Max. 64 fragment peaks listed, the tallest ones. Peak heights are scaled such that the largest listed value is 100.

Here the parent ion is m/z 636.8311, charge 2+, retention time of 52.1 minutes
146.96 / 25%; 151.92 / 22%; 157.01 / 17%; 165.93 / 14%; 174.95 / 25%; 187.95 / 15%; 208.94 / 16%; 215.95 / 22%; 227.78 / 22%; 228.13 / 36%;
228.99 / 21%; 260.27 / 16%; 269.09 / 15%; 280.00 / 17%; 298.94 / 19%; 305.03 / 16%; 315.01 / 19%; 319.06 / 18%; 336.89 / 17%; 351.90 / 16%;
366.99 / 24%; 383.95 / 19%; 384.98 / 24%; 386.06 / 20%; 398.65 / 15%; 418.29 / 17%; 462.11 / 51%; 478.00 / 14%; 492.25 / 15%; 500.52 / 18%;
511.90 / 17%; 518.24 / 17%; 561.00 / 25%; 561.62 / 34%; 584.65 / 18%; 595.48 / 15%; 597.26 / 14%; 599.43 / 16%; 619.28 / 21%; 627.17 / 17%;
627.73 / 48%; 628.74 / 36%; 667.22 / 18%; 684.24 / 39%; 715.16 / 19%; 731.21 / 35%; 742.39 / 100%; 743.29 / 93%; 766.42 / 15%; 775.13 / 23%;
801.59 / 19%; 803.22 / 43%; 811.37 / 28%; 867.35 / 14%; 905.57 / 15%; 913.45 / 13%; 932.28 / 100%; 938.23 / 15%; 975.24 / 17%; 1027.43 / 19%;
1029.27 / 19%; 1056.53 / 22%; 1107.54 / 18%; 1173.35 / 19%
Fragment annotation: 174.95 -> y1+ +R, 462.11 -> y4+ +GET, 561.00 -> y5+ +V, 803.22 -> y7+ +NQ, 932.28 -> y8+ +E, 1173.35 -> y11+ +GAL, 228.13 -> b3+ +VGA, 811.37 -> b8+, 157.01 -> b2+ or y1-H2O+, 627.73 -> precursor-H2O++
Best match: VGALENQVGETR
Match confidence: firm
Modifications: none; Elemental formula: C52H89N17O20; Error: +0.5 ppm; Share of listed intensity explained: 25%; Cleavages seen: 7 of 11; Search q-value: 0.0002; Source protein: Fused uroporphyrinogen-III synthase HemD/membrane protein HemX (hemXD, Q0K7M6); Taxon: Cupriavidus necator; Measured neutral mass: 1271.648 Da

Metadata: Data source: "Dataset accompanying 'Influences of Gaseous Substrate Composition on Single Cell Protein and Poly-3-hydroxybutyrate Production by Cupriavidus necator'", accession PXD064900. Sample species: Cupriavidus necator H16. Conditions of this sample: strain: H16 (ATCC 17699); material: cell pellet; medium: defined minimal medium DSM 55 modified. Digestion: trypsin. Recorded on Orbitrap Fusion Lumos. Low-resolution MS/MS; allow 0.5 m/z on fragment masses.